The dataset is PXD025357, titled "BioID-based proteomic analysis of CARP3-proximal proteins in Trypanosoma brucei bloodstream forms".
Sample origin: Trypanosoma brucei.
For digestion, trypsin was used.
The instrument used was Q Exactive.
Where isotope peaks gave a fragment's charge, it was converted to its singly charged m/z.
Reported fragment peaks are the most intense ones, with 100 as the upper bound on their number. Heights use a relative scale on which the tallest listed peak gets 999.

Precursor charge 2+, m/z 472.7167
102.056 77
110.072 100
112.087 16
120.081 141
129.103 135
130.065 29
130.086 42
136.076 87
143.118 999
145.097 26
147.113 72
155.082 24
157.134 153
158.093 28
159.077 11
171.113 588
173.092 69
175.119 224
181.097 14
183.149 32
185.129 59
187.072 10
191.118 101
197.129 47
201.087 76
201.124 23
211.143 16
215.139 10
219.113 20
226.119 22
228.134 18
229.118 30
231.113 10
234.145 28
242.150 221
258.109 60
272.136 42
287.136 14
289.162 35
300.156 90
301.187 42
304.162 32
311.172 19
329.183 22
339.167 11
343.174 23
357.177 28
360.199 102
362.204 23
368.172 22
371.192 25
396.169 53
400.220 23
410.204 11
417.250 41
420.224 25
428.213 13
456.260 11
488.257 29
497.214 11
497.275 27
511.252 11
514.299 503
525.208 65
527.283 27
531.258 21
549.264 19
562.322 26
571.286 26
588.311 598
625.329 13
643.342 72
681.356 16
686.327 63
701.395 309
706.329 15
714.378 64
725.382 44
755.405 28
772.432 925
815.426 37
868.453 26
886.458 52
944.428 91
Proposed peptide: [-17.0265]-QFHEWSK, probability 90%
Mass error: +0.0 ppm
Explained intensity: 13%
Neutral mass: 943.419 Da
Residues the ladder does not order: Q1-F2
Assigned peaks: imm(E) (102.056), imm(H) (110.072), imm(F) (120.081), y1-H2O (129.103), y1-NH3 (130.086), y1 (147.113), a2 (231.113), y2 (234.145), a3 (368.172), b3 (396.169), y3 (420.224), a4 (497.214), b4 (525.208), y4-H2O (531.258), y4 (549.264), y5 (686.327), p (944.428)